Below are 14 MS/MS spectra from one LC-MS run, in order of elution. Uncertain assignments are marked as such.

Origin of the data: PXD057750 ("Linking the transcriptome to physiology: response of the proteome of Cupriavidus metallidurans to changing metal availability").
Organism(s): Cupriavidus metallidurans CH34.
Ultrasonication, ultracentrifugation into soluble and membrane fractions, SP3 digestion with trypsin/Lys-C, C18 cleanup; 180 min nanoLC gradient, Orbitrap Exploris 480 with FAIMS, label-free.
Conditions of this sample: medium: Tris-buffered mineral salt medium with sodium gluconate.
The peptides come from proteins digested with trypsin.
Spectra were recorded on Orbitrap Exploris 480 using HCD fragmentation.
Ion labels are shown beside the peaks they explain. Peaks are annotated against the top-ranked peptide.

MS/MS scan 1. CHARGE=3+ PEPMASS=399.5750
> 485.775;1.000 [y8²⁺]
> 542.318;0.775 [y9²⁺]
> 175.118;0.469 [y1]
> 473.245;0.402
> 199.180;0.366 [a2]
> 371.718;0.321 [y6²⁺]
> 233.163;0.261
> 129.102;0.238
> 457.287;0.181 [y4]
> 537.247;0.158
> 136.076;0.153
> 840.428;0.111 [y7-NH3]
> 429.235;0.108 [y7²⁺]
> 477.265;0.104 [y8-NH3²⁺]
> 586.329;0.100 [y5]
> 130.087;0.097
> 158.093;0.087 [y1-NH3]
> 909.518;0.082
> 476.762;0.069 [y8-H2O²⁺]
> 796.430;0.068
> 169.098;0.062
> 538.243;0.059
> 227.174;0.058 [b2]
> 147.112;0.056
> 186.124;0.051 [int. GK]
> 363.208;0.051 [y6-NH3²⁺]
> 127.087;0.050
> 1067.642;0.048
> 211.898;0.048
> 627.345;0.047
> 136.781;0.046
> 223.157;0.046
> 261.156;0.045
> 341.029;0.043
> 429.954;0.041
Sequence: ILIDREPGKR
Estimated probability: 0.99
Mass error: -0.4 ppm
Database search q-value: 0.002
Species: Cupriavidus metallidurans
Precursor neutral mass: 1195.703 Da
Stretches of unproven order: P7-K9

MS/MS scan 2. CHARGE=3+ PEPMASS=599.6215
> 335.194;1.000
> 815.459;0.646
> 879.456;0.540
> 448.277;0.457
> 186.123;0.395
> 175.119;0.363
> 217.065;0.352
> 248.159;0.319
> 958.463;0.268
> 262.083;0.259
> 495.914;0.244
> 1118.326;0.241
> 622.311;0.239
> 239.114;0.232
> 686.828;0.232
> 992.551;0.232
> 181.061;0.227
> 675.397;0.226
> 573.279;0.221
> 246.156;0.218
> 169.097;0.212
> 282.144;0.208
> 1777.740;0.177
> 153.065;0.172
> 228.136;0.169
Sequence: no confident match
Precursor neutral mass: 1795.843 Da

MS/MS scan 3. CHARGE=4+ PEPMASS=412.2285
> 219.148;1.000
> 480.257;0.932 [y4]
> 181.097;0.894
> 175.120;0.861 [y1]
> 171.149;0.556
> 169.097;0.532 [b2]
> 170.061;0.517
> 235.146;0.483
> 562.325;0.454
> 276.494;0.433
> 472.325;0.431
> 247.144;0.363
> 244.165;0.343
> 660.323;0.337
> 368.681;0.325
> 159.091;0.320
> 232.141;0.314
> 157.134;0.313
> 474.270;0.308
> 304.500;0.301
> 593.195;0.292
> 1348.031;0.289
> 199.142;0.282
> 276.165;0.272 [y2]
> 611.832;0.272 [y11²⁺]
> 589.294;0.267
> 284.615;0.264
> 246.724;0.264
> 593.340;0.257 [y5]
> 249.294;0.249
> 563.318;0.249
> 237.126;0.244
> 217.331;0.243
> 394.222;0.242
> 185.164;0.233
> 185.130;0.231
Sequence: APAIAHQVHGAIGFTR
Estimated probability: 0.90
Mass error: +0.0 ppm
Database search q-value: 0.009
Species: Cupriavidus metallidurans
Precursor neutral mass: 1644.885 Da
Stretches of unproven order: A1-P2, A3-A5, H6-A11, G13-F14

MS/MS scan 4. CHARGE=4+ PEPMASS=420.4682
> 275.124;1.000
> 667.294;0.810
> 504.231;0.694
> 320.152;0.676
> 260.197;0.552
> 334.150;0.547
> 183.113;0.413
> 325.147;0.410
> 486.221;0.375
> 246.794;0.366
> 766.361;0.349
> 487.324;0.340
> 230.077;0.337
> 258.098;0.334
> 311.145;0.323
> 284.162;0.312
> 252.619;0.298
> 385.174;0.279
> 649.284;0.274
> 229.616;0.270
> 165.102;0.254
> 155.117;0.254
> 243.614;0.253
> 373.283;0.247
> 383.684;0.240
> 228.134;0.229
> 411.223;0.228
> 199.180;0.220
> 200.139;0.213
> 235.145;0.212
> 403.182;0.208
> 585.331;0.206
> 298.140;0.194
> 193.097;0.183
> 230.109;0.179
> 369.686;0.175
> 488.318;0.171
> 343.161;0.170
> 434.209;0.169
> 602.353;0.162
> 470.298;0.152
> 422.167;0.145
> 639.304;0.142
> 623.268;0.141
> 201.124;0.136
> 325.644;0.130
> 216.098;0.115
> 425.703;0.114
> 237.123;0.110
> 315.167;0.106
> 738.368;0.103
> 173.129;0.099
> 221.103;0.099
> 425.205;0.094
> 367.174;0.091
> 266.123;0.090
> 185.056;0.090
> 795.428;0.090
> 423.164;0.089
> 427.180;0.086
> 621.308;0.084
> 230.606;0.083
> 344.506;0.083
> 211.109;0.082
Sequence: unidentified
Precursor neutral mass: 1677.844 Da

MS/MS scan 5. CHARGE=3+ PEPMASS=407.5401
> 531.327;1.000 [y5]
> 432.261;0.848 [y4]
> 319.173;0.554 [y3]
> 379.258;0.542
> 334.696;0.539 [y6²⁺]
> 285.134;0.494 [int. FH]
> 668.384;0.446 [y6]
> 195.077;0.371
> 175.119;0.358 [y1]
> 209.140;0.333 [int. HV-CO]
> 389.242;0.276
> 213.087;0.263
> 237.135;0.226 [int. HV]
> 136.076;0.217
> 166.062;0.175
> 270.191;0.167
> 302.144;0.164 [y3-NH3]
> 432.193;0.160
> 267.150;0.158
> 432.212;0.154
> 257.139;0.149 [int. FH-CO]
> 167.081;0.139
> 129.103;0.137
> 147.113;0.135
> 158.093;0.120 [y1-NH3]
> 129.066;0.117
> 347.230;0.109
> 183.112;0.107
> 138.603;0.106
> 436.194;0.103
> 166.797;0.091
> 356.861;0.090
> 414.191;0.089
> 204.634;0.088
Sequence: EEFFHVISGR
Estimated probability: 0.95
Mass error: -0.1 ppm
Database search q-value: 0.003
Species: Cupriavidus metallidurans
Precursor neutral mass: 1219.598 Da
Stretches of unproven order: E1-F4, S8-G9

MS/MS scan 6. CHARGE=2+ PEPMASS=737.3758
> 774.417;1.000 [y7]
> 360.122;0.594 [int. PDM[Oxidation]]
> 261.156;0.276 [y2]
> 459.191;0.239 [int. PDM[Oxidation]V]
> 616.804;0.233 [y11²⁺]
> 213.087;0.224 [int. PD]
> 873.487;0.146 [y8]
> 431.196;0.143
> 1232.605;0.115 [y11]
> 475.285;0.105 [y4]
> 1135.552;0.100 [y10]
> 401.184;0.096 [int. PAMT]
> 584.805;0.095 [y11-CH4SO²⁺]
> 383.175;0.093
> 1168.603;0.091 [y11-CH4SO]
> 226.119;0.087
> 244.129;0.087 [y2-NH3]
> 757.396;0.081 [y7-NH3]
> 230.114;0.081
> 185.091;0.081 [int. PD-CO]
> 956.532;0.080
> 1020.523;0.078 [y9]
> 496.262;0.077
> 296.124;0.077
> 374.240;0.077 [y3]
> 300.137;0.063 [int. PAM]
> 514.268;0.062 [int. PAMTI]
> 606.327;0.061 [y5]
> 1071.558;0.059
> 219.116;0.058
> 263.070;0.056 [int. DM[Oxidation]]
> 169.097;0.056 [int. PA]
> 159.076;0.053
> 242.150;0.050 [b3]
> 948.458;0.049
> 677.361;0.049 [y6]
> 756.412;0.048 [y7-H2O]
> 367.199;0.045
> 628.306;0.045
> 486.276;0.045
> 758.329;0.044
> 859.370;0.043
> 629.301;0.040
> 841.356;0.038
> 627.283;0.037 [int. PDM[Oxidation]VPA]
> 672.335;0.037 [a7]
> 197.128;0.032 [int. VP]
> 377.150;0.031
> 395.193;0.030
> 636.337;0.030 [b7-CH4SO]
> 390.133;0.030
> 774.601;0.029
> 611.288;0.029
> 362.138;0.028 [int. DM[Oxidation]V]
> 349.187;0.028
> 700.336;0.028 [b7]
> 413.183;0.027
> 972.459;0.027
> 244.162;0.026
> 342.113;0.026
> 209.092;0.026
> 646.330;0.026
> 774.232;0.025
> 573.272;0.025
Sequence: AGLPDM[Oxidation]VPAMTINK
Estimated probability: 0.99
Mass error: +0.2 ppm
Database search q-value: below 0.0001
Species: Cupriavidus metallidurans
Precursor neutral mass: 1472.737 Da
Stretches of unproven order: A1-L3, N13-K14

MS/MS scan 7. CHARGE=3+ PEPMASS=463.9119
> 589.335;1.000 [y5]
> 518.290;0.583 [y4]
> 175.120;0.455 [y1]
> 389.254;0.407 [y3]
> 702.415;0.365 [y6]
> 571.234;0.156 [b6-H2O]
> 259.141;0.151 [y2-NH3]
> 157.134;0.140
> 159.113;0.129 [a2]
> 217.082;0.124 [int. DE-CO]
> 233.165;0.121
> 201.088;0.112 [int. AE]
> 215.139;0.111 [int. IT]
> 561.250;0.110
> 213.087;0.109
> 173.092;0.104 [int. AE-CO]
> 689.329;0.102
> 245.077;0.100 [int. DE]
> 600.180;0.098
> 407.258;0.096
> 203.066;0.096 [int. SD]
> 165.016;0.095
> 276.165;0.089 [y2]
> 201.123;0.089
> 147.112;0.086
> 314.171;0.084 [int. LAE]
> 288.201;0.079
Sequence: VSDETGVLAEITR
Estimated probability: 0.99
Mass error: -0.6 ppm
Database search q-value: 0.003
Species: Cupriavidus metallidurans
Precursor neutral mass: 1388.714 Da
Stretches of unproven order: V1-V7

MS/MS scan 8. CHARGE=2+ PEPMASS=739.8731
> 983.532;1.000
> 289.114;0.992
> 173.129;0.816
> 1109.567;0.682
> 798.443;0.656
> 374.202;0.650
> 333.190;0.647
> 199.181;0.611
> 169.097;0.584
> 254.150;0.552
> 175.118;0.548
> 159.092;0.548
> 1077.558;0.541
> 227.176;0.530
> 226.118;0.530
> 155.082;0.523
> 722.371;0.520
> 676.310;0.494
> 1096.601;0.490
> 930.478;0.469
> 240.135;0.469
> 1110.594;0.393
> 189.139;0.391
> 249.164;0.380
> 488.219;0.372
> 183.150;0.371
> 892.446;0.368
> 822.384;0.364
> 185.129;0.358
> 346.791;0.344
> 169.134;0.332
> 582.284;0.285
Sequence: none found
Precursor neutral mass: 1477.732 Da

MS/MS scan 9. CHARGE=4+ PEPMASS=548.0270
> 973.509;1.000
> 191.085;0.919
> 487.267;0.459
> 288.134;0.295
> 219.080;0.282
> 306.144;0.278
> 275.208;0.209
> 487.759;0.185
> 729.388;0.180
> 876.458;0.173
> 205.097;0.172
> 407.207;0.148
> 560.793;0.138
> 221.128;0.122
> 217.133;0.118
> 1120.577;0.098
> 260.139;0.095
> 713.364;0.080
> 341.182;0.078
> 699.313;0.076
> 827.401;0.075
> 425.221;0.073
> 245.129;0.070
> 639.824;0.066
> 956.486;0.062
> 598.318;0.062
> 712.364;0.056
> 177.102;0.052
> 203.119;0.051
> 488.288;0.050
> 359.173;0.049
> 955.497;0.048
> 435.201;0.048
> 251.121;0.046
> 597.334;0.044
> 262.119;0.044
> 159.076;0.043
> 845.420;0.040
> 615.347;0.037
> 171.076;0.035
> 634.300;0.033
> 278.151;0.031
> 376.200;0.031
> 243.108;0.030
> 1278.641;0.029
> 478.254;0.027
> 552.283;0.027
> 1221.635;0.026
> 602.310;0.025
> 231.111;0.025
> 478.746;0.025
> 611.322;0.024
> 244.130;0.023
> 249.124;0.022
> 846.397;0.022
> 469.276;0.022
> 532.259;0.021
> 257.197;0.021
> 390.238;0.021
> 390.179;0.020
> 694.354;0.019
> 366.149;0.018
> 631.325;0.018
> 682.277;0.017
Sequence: no reliable match
Precursor neutral mass: 2188.079 Da
Part of the spectrum fits: SMFGTFPFNQPDKK, 3+, precursor 548.60. Ions: b2 219.08, y2 275.21, b3 366.15, y3 390.24, y5 615.35, y6 729.39, y7 876.46, y8 973.51, y9 1120.58, y11 1278.64

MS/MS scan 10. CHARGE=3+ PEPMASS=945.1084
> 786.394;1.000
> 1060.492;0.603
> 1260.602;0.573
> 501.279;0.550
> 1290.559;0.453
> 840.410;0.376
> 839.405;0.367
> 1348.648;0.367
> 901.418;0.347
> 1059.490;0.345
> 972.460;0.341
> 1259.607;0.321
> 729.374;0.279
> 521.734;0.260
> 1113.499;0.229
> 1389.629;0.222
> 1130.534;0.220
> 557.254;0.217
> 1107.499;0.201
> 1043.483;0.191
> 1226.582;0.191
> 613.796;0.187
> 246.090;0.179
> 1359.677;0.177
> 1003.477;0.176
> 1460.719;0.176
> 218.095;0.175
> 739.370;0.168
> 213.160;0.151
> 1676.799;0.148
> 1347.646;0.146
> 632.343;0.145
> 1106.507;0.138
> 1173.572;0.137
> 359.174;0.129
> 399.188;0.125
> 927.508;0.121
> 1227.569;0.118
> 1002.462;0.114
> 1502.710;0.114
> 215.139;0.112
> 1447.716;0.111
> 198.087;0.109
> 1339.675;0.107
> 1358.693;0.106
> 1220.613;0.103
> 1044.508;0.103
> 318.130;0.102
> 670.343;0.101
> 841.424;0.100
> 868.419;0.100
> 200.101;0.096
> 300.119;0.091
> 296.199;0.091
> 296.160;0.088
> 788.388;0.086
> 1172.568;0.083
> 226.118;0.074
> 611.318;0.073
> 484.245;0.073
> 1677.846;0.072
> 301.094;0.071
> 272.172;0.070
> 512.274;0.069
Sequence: not identified
Precursor neutral mass: 2832.303 Da
Part of the spectrum fits: LVSETVSLGYPYGSYPR, 2+, precursor 944.48. Ions: b2 213.16, y2 272.17, y7 839.41, y8 1002.46, y9 1059.49, y10 1172.57, y11 1259.61

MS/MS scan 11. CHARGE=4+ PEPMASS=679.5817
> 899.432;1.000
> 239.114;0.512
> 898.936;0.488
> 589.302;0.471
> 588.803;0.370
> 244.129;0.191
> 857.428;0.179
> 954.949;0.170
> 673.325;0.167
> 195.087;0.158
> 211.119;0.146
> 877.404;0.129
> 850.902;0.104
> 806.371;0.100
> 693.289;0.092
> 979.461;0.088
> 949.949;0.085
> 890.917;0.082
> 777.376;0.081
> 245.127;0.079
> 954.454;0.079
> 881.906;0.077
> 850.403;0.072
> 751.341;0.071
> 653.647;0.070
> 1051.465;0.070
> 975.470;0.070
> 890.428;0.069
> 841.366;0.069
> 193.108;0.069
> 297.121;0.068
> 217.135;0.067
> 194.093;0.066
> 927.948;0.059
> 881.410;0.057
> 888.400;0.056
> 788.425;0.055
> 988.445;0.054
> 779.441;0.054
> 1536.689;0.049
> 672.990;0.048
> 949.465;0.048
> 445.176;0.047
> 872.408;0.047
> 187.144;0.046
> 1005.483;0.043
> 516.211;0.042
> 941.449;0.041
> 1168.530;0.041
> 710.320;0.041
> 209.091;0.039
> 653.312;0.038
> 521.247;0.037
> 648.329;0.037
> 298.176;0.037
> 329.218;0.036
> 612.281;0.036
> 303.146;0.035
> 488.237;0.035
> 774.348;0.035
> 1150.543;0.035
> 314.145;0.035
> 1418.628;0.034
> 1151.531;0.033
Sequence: none found
Precursor neutral mass: 2714.298 Da

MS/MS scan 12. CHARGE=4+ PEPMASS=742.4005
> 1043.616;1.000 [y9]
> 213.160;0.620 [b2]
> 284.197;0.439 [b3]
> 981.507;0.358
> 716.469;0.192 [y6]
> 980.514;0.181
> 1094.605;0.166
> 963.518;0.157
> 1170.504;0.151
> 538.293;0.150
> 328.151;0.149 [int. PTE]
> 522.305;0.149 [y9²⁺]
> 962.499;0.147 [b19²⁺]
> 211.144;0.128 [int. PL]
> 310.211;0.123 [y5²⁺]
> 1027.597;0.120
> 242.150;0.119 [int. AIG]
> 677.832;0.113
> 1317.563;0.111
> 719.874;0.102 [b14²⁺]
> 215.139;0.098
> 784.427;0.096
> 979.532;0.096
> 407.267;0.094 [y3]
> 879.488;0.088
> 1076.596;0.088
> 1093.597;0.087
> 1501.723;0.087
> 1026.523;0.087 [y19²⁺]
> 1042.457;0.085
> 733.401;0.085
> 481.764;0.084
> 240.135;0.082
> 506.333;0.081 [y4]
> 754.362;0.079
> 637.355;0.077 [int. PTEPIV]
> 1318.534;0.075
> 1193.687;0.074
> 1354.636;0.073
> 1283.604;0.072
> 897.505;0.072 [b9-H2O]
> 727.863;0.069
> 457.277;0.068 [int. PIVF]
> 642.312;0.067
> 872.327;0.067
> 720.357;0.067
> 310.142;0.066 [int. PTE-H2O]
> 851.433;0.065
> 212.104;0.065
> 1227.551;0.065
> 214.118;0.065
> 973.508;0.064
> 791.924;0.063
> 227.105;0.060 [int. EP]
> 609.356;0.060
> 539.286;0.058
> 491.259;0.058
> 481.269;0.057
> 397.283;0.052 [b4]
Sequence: IVAIGLNYADHAAEAGM[Oxidation]PLPTEPIVFLK
Estimated probability: 0.90
Mass error: +3.6 ppm
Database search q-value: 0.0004
Species: Cupriavidus metallidurans
Precursor neutral mass: 2965.573 Da
Stretches of unproven order: I1-V2, G5-A9, D10-E14, A15-L19, P20-E22, F26-K28

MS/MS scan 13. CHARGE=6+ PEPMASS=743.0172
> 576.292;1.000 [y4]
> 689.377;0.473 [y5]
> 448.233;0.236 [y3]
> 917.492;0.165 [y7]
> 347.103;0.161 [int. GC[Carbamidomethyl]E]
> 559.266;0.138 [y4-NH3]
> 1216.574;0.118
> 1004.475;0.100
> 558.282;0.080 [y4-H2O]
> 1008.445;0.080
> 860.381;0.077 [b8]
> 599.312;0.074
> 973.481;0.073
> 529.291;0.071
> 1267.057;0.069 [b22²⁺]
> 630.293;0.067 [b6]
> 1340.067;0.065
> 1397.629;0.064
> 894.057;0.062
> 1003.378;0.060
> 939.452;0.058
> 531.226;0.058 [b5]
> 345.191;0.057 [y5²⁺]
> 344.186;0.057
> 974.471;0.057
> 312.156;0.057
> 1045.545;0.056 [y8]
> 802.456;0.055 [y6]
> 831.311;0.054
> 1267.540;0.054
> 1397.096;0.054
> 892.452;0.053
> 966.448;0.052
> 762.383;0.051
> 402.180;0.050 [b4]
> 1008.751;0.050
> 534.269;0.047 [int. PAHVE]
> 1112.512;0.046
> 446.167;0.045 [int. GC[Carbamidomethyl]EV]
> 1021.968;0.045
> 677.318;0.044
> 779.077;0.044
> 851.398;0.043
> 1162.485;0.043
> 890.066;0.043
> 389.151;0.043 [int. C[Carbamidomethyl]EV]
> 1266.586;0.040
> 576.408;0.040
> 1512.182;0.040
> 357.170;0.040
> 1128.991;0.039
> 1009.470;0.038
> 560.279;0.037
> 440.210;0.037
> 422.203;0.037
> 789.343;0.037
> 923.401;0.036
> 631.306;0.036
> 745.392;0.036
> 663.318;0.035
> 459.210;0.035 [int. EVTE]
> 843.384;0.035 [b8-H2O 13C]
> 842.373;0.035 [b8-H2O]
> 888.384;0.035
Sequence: ALGC[Carbamidomethyl]EVTELFC[Carbamidomethyl]DVDGHFPNHHPDPAHVENLQDLIQC[Carbamidomethyl]LR
Estimated probability: 0.90
Mass error: +2.7 ppm
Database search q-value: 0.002
Species: Cupriavidus metallidurans
Precursor neutral mass: 4452.060 Da
Stretches of unproven order: A1-C4, T7-E8, L9-P22, D23-L30, C36-R38

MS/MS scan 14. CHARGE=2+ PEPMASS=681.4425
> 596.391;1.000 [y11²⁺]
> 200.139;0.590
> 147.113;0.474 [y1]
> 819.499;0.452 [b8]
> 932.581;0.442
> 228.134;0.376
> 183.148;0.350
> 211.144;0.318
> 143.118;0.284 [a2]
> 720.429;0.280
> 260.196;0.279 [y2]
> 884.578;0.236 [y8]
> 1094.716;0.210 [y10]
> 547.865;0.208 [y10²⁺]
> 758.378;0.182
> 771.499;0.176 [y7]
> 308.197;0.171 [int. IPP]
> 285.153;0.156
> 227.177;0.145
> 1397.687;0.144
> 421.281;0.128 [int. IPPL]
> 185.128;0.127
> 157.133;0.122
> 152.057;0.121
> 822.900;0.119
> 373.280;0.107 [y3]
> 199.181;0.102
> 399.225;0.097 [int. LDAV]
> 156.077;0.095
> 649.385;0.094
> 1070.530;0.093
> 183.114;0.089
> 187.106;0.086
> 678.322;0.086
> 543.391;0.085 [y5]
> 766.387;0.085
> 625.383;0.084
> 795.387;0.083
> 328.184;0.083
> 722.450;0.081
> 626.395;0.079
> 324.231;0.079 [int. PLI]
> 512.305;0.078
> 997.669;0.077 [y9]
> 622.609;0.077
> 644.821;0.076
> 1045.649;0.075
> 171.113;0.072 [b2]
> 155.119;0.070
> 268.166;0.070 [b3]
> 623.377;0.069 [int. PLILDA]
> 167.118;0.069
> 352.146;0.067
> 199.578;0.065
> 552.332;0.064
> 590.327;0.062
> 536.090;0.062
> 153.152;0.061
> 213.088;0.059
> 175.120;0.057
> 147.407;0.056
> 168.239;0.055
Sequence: GIPPLILDAVLIK
Estimated probability: 0.98
Mass error: +0.8 ppm
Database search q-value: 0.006
Species: Cupriavidus metallidurans
Precursor neutral mass: 1360.870 Da
Stretches of unproven order: G1-I2, L7-D8, A9-V10